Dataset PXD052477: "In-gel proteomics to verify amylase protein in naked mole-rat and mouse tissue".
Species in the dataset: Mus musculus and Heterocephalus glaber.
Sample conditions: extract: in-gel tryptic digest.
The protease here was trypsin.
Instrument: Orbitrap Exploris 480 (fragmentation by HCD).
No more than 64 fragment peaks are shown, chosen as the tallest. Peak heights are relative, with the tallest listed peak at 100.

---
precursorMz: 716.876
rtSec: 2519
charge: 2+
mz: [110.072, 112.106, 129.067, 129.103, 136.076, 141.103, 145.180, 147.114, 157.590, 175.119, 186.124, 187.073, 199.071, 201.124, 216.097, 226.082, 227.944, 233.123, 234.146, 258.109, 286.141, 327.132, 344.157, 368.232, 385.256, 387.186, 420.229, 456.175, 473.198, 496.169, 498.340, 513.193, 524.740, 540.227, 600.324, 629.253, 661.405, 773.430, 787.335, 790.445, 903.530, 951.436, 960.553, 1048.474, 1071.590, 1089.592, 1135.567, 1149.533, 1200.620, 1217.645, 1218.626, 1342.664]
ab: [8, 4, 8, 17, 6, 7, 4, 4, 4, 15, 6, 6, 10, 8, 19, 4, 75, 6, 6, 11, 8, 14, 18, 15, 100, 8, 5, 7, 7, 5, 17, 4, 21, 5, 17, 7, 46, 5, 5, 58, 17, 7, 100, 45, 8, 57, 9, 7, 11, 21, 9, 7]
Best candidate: TNQEGLEYIPLR [0.99]
Calculated monoisotopic mass: 1431.7358 Da; Intensity explained: 65%; Bonds covered: 9 of 11; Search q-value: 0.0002; Precursor neutral mass: 1431.737 Da; Order not fixed by the main ion series: T1-N2, P10-L11
Annotated peaks: 136.076 Y immonium; 175.119 y1; 187.073 internal EG; 199.071 b2-17; 216.097 b2; 258.109 internal QE; 327.132 b3-17; 344.157 b3; 368.232 y3-17; 385.256 y3; 456.175 b4-17; 473.198 b4; 498.340 y4; 513.193 b5-17; 600.324 y10-18^2+; 661.405 y5; 790.445 y6; 903.530 y7; 960.553 y8; 1071.590 y9-18; 1089.592 y9; 1200.620 y10-17; 1217.645 y10